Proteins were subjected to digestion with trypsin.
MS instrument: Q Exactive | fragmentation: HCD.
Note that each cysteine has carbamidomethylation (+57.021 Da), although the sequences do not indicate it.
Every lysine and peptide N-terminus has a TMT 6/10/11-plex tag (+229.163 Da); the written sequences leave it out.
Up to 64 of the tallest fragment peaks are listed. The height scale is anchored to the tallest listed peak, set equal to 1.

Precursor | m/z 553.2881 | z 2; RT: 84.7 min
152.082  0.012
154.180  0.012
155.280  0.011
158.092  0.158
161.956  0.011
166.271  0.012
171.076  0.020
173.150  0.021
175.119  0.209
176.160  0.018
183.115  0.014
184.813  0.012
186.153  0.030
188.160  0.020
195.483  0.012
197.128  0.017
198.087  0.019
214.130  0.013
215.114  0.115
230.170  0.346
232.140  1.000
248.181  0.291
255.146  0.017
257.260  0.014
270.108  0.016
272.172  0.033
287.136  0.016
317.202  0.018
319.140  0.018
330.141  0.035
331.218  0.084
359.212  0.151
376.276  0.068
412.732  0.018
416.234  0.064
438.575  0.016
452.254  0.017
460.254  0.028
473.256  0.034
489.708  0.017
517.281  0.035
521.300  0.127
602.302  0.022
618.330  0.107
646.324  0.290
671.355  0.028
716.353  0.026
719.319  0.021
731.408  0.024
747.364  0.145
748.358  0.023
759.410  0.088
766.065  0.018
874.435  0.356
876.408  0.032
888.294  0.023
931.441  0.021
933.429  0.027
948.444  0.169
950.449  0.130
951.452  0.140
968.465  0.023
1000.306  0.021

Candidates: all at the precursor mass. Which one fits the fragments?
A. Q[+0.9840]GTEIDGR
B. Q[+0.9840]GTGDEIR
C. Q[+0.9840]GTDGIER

A - Q[+0.9840]GTEIDGR. Matched b and y ions per candidate: 10 for A, 6 for B and 6 for C.

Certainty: 99%
Annotation: 158.092 (y(1)-NH3), 175.119 (y(1)), 214.130 (y(2)-H2O), 215.114 (y(2)-NH3), 230.170 (cleaved tag), 232.140 (y(2)), 330.141 (y(3)-NH3), 331.218 (a(1)), 359.212 (b(1)), 416.234 (b(2)), 460.254 (y(4)), 517.281 (b(3)), 618.330 (a(4)), 646.324 (b(4)), 731.408 (a(5)), 747.364 (y(7)), 759.410 (b(5)), 874.435 (b(6))